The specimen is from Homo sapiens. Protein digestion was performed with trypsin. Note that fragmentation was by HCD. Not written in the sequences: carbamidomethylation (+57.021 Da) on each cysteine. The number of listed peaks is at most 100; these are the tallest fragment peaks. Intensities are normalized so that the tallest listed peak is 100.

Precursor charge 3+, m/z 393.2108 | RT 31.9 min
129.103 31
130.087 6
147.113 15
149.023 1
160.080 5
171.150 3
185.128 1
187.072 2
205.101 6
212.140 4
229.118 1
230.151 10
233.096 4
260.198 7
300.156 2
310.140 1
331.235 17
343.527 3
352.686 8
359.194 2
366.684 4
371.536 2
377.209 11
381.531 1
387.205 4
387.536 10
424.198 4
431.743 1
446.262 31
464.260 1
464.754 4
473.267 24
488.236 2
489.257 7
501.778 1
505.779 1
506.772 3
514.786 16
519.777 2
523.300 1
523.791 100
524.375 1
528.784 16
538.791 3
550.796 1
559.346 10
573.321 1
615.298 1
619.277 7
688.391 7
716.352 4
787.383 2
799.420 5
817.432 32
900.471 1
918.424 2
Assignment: MTKEELN(deam)ALK - almost certain
Calculated monoisotopic mass: 1176.6060 Da
Bonds covered: 9 of 9
Protein's organism: Homo sapiens
Neutral mass: 1176.611 Da
Stretches of unproven order: none
Peak annotations: y1-H2O (129.103); y1-NH3 (130.087); y1 (147.113); AL internal (185.128); N(deam)A internal (187.072); a2 (205.101); TK-H2O internal (212.140); LN(deam) internal (229.118); TK internal (230.151); b2 (233.096); y2 (260.198); LN(deam)A internal (300.156); b5 2+ (310.140); y3 (331.235); TKE internal (359.194); b6 2+ (366.684); parent-H2O 3+ (387.205); parent-NH3 3+ (387.536); b7 2+ (424.198); y4 (446.262); y8-H2O 2+ (464.260); y8-NH3 2+ (464.754); y8 2+ (473.267); TKEE internal (488.236); y9-H2O 2+ (514.786); y9 2+ (523.791); y5 (559.346); b5 (619.277); y6 (688.391); y7-H2O (799.420); y7 (817.432); b8 (918.424)